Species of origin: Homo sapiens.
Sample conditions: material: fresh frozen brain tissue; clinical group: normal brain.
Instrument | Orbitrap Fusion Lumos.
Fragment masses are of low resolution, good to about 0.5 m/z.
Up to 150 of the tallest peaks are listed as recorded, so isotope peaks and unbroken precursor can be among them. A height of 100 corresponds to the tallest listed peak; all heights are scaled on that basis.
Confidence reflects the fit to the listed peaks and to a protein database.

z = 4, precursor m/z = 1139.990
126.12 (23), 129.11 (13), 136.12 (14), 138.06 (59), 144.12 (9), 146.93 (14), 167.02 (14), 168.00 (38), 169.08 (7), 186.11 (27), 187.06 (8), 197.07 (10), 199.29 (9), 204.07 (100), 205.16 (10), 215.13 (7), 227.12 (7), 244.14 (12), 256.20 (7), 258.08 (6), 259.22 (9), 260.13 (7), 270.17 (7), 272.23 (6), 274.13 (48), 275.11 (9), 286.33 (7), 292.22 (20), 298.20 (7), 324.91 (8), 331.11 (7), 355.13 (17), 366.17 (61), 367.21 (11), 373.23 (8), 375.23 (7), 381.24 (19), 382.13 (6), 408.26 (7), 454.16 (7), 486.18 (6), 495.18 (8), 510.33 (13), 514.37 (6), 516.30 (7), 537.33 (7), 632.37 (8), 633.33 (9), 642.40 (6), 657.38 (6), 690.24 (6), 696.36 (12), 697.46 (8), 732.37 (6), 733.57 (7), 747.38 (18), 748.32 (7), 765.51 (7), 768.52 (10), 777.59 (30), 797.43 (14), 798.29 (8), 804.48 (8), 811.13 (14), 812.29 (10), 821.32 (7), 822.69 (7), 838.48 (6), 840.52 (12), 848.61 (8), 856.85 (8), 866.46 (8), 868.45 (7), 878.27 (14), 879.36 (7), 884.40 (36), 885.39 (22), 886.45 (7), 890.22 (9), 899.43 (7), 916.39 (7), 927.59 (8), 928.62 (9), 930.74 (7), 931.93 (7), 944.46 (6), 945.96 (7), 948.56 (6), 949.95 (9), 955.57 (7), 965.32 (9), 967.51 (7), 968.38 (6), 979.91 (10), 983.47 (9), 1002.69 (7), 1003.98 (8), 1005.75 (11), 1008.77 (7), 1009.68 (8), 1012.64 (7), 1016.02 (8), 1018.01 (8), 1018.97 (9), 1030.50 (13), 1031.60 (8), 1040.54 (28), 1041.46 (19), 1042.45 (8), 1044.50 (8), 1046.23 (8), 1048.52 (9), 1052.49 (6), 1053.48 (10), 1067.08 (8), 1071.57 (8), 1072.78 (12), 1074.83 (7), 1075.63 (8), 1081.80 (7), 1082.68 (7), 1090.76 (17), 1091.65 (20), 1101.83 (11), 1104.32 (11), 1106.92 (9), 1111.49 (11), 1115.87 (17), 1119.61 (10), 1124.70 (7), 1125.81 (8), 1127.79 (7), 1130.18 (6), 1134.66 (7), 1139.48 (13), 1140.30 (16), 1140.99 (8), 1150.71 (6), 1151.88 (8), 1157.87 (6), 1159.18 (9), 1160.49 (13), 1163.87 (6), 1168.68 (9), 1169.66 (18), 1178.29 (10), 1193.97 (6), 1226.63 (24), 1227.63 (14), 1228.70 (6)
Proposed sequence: DKETGTDGILAGSQEHDPGQGSSSPEQAGS[Phospho]PTEGEGVSTWESFK (favoured, 65%) / DKETGTDGILAGSQEHDPGQGSSS[Phospho]PEQAGSPTEGEGVSTWESFK (outside chance, 15%) / DKETGTDGILAGSQEHDPGQGSSSPEQAGSPT[Phospho]EGEGVSTWESFK (outside chance, 5%) / DKETGTDGILAGSQEHDPGQGSS[Phospho]SPEQAGSPTEGEGVSTWESFK (outside chance, 5%)
The site of the modification is ambiguous.
Neutral mass: 4555.931 Da
Fragment matches for the first candidate: y7 at 884.40; y14++ at 777.59; y9 at 1040.54; y11 at 1226.63; y7 isotope at 885.39; y9 isotope at 1041.46; y3 at 381.24; b7 at 747.38; y10 at 1169.66; precursor-H3PO4++++ at 1115.87; y6 at 797.43; y4 at 510.33; b10 at 1030.50; y1-H2O at 129.11; b2 at 244.14; y5 at 696.36; b24++ at 1178.29; b20++ at 1018.97; y8 at 983.47; y6 isotope at 798.29; b6 at 632.37; b10 isotope at 1031.60; b3 at 373.23; y7-H2O at 866.46; b2-NH3 at 227.12; b9-H2O at 899.43; b7 isotope at 748.32; b23++ at 1134.66; y3 isotope at 382.13